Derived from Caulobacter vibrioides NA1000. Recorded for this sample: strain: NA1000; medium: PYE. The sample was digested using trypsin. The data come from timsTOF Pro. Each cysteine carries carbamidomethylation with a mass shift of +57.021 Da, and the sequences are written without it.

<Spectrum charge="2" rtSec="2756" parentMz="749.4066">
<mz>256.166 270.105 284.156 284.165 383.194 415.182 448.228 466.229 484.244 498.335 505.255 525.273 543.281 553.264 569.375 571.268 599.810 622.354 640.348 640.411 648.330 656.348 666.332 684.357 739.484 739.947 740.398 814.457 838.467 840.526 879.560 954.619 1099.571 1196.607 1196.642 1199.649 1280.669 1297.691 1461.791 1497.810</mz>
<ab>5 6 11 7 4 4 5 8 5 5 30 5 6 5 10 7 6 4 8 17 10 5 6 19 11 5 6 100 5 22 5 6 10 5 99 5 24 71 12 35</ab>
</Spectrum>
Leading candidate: VTTPDGLPLVGWSR
Confidence: confident, 99%
Other candidates: none
Molecular formula: C68H108N18O20; Mass error: -0.1 ppm; Matched intensity: 71%; Cleavages seen: 7 of 13; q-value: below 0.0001; Taxon: Caulobacter vibrioides; Precursor neutral mass: 1496.799 Da; Stretches of unproven order: V1-T2, D5-G6, P8-V10, W12-R14
Fragment matches: 814.457 (y7) | 1196.642 (y11) | 1297.691 (y12) | 1497.810 (p) | 505.255 (y4) | 1280.669 (y12-17) | 684.357 (b7) | 284.156 (b3-18) | 1099.571 (y10) | 640.348 (y12-18^2+) | 571.268 (b6) | 740.398 (p-18^2+) | 553.264 (b6-18) | 448.228 (y3) | 415.182 (int TTPD) | 383.194 (int PDGL)
Probable second peptide in the scan: ALAADTITVAAPILR, 2+, precursor 748.44. Ions: 256.166 (b3) | 543.281 (b6) | 569.375 (y5) | 640.411 (y6) | 739.484 (y7) | 840.526 (y8)